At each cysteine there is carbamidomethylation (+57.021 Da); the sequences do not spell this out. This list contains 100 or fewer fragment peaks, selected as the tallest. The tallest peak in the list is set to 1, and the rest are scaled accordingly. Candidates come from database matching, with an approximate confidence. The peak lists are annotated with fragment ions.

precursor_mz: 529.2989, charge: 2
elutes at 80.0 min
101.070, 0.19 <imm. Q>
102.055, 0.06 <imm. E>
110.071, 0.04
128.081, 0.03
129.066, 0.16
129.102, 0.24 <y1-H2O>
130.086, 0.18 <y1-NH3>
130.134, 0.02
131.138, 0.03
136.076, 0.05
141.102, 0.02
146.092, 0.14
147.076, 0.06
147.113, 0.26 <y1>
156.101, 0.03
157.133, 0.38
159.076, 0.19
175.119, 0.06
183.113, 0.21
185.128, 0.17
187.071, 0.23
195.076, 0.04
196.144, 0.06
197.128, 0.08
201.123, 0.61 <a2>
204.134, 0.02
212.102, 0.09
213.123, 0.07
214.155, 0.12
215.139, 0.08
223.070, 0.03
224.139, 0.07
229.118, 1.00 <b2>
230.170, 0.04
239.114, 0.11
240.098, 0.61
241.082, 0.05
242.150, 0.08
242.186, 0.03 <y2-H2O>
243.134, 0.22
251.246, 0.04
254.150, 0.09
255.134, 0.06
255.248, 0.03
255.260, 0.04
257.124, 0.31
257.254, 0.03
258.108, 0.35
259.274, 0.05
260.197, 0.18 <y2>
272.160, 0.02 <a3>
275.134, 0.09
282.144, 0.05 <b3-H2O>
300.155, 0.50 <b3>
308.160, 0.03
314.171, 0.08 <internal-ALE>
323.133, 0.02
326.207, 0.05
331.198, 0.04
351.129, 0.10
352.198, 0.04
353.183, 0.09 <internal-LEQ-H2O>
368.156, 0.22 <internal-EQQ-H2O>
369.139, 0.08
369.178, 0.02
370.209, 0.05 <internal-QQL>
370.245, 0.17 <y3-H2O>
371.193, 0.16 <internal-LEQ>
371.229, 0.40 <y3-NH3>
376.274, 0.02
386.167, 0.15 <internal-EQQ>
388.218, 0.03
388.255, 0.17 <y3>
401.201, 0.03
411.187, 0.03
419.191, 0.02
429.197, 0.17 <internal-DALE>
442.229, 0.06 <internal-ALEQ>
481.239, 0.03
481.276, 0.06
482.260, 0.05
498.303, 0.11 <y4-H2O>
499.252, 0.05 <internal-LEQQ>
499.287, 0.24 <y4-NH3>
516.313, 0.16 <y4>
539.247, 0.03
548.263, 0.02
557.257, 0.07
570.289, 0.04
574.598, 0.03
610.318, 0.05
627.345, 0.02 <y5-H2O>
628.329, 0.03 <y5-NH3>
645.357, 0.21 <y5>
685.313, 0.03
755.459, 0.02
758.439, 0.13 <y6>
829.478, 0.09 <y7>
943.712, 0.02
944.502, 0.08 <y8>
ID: IDALEQQLK
Assignment confidence: confident
Calculated monoisotopic mass: 1056.5815 Da
Matched intensity: 52%
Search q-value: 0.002
Protein: Tropomyosin (MGAL_10B038529, A0A8B6F4Z9)
Location: 141-149
Taxon: Mytilus galloprovincialis
Measured neutral mass: 1056.583 Da
Order not shown by the fragments: none

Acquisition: Material from Mytilus galloprovincialis was analysed. The sample: run type: fraction series; material: hemocytes; tmt mix: 5 control and 5 Vibrio splendidus infected pools; fraction: high pH fraction 1. Digestion: trypsin. Measurements were performed with LTQ Orbitrap Elite as the instrument.